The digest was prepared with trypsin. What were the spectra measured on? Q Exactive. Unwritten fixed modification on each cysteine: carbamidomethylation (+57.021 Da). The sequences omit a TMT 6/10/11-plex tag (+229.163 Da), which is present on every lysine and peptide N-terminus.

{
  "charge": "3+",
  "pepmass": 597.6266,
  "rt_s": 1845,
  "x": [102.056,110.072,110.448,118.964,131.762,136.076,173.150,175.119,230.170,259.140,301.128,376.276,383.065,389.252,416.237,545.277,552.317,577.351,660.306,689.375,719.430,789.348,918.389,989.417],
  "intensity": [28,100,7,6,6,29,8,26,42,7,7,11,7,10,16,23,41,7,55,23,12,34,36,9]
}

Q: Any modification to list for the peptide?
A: No, there is none to report.

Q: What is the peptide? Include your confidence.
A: GEEDEEALHYLTR
Chance of being right: 0.99

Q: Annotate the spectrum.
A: 102.056 immonium E, 110.072 immonium H, 136.076 immonium Y, 175.119 y1, 230.170 cleaved tag, 259.140 y2-17, 301.128 internal HY, 389.252 y3, 416.237 b2, 545.277 b3, 552.317 y4, 660.306 b4, 689.375 y5, 789.348 b5, 918.389 b6